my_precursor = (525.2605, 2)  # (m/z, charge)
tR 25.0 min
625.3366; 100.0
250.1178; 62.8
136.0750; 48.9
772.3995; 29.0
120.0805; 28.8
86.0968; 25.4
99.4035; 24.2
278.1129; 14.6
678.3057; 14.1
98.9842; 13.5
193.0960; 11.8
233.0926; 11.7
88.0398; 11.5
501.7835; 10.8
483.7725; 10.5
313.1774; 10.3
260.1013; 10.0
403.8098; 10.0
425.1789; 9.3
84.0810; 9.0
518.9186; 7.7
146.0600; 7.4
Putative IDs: {"NYFPQQPR": "moderate, 70%"}
Fragment assignments: 120.0805 -> F immonium, 136.0750 -> Y immonium, 250.1178 -> a2+, 260.1013 -> b2-H2O+, 278.1129 -> b2+, 313.1774 -> y5++, 425.1789 -> b3+, 625.3366 -> y5+, 772.3995 -> y6+

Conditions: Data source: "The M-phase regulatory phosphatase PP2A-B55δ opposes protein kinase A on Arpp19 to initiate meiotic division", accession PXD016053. The sample analysed here came from Xenopus laevis. Enzyme: trypsin. Spectra from Q Exactive Plus.